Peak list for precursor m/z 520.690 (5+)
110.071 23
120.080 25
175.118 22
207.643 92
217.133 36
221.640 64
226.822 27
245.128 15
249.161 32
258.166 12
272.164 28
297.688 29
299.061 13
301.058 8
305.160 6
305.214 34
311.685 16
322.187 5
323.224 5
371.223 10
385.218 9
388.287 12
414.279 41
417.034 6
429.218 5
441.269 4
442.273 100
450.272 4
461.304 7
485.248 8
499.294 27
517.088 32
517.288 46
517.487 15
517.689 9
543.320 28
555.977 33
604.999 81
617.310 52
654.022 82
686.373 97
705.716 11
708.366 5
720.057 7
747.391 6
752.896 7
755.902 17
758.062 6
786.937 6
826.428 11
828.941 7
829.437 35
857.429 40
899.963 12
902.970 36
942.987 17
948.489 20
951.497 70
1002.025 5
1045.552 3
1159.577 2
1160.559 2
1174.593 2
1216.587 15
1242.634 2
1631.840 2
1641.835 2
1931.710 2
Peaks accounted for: 175.118: y1, 322.187: y2, 485.248: y3, 857.429: y6, 429.218: y6++, 617.310: y9++, 555.977: y10+++, 604.999: y11+++, 654.022: y12+++, 686.373: y13+++, 720.057: y14+++, 442.273: b1, 221.640: b1++, 543.320: b2, 272.164: b2++, 305.160: y2-NH3, 1159.577: y8-NH3, 1216.587: y9-NH3, 311.685: b3-H2O++, 385.218: b4-H2O++, 414.279: a1, 517.088: precursor-H2O^5, 517.288: precursor-NH3^5, 217.133: int. PF-CO, 245.128: int. PF, 110.071: H immonium, 120.080: F immonium, 305.214: intact tag, 517.487: precursor-NH3^5 isotope, 517.689: precursor-NH3^5 2nd isotope
Proposed sequence: (+304.21)-HTPFFK(+304.21)GYRPQFYFR
Probability correct: 99%
Lower-ranked matches: none
Mods: a TMTpro tag on the N-terminus and a TMTpro tag on K6; Molecular formula: C115[13C]14H181N27[15N]4O26; Monoisotopic mass: 2598.4145 Da; Explained intensity: 63%; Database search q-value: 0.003

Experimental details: Peptides were produced with trypsin as the protease. The instrument used was Orbitrap Fusion Lumos.